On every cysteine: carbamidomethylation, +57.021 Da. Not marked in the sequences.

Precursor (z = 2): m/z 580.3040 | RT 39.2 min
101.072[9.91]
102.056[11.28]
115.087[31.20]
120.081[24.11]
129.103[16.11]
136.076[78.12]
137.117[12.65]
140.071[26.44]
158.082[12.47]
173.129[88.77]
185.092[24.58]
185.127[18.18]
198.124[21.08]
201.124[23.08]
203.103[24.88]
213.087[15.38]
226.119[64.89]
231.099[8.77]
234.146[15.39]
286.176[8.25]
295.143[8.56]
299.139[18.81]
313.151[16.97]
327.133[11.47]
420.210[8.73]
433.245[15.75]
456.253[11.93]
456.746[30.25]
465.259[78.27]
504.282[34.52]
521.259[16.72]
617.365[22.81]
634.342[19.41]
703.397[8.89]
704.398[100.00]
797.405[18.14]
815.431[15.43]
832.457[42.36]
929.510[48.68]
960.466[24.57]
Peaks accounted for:
101.072	immonium Q
102.056	a1
120.081	immonium F
173.129	internal SL-CO
185.127	y1
198.124	internal PQ-CO
201.124	internal SL
203.103	a2
213.087	b2-H2O
226.119	internal PQ
231.099	b2
286.176	y2
295.143	internal PQS-H2O
313.151	internal PQS
433.245	y3
456.253	y8-H2O++
456.746	y8-NH3++
465.259	y8++
504.282	y4
617.365	y5
704.398	y6
815.431	y7-NH3
832.457	y7
929.510	y8
Assignment: ETPQSLAFTR[Label:13C(6)15N(4)]
How sure: 0.99
Not ruled out: none
Calculated mass: 1158.5909 Da
Matched intensity: 68%
Backbone bonds with an ion: 8 of 9
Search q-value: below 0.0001
Source protein: Tight junction protein 2 (TJP2, Q9UDY2)
Position in protein: 618-627
Order not fixed by the main ion series: E1-T2

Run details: Sample conditions: organism: Homo sapiens; hepatitis C virus; strain: Huh7.5; material: cell lysate streptavidin pull-down; extract: biotinylated proteins, streptavidin enrichment, in-gel trypsin digest. Protein digestion was performed with trypsin. The instrument was Q Exactive, and the fragmentation method was HCD.